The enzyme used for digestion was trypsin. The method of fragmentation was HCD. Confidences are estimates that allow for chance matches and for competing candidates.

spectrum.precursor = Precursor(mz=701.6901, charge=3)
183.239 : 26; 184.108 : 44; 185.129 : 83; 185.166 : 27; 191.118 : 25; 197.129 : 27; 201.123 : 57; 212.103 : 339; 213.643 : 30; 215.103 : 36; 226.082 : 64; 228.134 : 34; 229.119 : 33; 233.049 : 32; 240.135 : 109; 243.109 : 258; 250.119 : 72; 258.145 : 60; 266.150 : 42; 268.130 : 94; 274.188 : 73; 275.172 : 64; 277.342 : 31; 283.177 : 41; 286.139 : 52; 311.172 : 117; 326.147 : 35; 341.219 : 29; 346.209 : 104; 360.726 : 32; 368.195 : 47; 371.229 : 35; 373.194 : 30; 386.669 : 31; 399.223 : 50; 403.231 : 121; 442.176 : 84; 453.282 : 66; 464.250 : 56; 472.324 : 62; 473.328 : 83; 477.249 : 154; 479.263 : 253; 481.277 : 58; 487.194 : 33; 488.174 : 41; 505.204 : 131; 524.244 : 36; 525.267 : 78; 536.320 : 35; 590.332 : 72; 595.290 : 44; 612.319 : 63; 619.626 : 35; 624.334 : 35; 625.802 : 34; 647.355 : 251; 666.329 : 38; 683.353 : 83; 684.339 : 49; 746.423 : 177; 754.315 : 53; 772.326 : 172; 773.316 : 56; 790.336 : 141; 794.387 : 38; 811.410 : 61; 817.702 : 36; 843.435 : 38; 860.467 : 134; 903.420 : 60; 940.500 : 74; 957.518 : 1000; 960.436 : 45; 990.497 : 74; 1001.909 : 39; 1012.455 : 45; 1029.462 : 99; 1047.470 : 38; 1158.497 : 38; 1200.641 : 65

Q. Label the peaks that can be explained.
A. y2 +QK (275.172) | y3 +A (346.209) | y4 +M (477.249) | y5 +L (590.332) | y6 +G (647.355) | y7 +V (746.423) | y8 +N (860.467) | y9 +P (957.518) | y9^2 (479.263) | y12 +GSV (1200.641) | b3 +NGA (243.109) | b5 +FD (505.204) | b8 +PST (790.336) | b9 +I (903.420) | b10 +G (960.436) | b11 +S (1047.470) | y2-17 (258.145) | y8-17 (843.435) | y9-17 (940.500) | b3-17 (226.082) | b5-18 (487.194) | b5-17 (488.174) | b8-18 (772.326) | b8-17 (773.316) | b11-18 (1029.462) | internal-PN-28 (184.108) | internal-VP (197.129) | internal-PN (212.103) | internal-PST-18 (268.130) | internal-PST (286.139) | internal-VPN (311.172) | internal-PNVG (368.195) | internal-GLMA (373.194) | internal-PSTI (399.223) | internal-PNVGL (481.277) | internal-PNVGLM (612.319)

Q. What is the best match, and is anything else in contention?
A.
  NGAFDPSTIGSVPNVGLMAQK: 99%

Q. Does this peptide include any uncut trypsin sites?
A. Missed sites: 0.

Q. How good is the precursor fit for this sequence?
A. The calculated m/z is 701.6895, so the error is +0.9 ppm.

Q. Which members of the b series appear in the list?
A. b3, b5, b8, b9, b10 and b11.